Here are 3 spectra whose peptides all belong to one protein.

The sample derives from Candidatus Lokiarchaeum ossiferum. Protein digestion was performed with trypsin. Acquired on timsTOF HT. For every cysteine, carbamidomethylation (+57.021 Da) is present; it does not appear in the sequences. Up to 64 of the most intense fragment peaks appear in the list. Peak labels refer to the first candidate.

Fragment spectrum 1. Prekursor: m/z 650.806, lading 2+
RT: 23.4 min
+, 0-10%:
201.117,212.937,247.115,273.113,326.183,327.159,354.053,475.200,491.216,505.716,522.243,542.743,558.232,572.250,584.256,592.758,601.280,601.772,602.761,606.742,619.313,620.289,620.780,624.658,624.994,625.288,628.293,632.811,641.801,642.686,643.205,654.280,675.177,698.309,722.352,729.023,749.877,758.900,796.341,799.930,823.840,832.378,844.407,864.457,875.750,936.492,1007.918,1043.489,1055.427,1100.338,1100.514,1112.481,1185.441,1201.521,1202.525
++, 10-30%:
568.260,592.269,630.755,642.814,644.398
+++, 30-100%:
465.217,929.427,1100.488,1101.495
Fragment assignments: 465.22 [y7^2]; 491.22 [int. PTYE]; 522.24 [y8^2]; 568.26 [y4]; 592.27 [y10-H2O^2]; 592.76 [y10-NH3^2]; 601.28 [y10^2]; 641.80 [parent-H2O^2]; 654.28 [int. PTYEY]; 832.38 [y6]; 929.43 [y7]; 1100.49 [y9]; 1101.50 [y9 iso1]; 1201.52 [y10]
Match: VTGNPTYEYEK [near certain, 99%]

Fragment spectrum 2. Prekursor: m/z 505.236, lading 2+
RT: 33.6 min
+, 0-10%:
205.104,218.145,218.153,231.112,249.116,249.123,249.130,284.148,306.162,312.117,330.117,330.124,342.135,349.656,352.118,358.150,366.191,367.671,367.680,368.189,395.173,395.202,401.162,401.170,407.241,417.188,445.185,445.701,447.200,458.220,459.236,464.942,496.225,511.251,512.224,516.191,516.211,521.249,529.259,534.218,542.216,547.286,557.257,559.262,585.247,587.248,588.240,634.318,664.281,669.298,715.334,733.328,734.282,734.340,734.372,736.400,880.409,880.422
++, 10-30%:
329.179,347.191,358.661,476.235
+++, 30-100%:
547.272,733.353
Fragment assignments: 218.15 [y2]; 249.12 [a2]; 329.18 [y3-H2O]; 347.19 [y3]; 358.66 [y6-NH3^2]; 401.17 [int. AEEA]; 445.19 [b3-H2O]; 458.22 [y4-H2O]; 476.24 [y4]; 496.23 [parent-H2O^2]; 516.21 [int. WAEE]; 529.26 [y5-H2O]; 547.27 [y5]; 715.33 [y6-H2O]; 733.35 [y6]; 880.42 [y7]
Match: EFWAEEAK [near certain, 99%]

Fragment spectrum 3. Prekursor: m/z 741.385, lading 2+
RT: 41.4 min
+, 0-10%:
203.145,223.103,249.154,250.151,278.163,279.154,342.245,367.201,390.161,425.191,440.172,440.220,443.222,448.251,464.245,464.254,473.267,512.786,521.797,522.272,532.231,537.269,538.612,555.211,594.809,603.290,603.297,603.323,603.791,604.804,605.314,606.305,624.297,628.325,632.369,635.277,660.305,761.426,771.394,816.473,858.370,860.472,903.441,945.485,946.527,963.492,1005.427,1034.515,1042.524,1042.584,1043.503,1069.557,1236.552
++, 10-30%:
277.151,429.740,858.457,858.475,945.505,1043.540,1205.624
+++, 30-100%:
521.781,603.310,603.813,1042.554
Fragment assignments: 277.15 [b2]; 429.74 [y8^2]; 440.22 [b3]; 448.25 [y4]; 464.25 [y9-H2O^2]; 521.78 [y10^2]; 537.27 [b4]; 594.81 [y11-NH3^2]; 603.31 [y11^2]; 603.81 [y11^2 iso1]; 624.30 [b5]; 632.37 [y6]; 761.43 [y7]; 858.48 [y8]; 945.49 [b8-H2O]; 945.51 [y9]; 963.49 [b8]; 1034.52 [b9]; 1042.55 [y10]; 1205.62 [y11]
Match: LYYPSPELATTAR [near certain, 99%]

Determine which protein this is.
Acetate--CoA ligase (NEF87_005086, A0ABY6HZQ2).

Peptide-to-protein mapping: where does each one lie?
LYYPSPELATTAR (11-23), EFWAEEAK (43-50), VTGNPTYEYEK (225-235).

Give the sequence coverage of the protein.
32 of 672 residues; coverage 5%.